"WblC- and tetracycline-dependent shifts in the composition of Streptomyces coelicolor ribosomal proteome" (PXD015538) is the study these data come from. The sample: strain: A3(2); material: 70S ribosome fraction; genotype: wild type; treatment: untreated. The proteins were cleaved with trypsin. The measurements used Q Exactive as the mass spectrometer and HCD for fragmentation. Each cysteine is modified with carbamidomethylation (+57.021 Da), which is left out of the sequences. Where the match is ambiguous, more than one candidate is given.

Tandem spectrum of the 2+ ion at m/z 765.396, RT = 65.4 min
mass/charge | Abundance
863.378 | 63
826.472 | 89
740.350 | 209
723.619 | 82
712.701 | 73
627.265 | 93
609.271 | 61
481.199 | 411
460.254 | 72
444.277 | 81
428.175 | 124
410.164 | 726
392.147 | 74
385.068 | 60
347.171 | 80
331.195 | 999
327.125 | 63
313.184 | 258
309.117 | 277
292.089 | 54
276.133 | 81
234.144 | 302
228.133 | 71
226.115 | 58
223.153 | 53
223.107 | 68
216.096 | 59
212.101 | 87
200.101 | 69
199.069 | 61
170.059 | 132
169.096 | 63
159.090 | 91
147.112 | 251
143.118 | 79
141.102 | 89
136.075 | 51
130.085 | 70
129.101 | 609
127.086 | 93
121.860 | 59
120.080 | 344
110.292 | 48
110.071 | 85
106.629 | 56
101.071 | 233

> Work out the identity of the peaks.
147.11 y1, 234.14 y2, 331.20 y3, 444.28 y4, 199.07 b2, 327.13 b3, 428.18 b4, 627.27 b6, 740.35 b7, 129.10 y1-H2O, 130.09 y1-NH3, 313.18 y3-H2O, 309.12 b3-H2O, 410.16 b4-H2O, 481.20 b5-H2O, 200.10 AQ internal, 216.10 SQ internal, 276.13 FQ internal, 460.25 AQLF internal, 101.07 immonium Q, 120.08 immonium F

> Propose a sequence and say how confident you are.
(pyro)-QSQTAQLFQALPSK (confidence 0.99)

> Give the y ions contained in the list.
y1, y2, y3 and y4.

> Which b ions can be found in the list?
b2, b3, b4, b6 and b7.

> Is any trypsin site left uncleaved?
No.

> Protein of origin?
Large ribosomal subunit protein uL10 (rplJ, P41103), residues 144 to 157.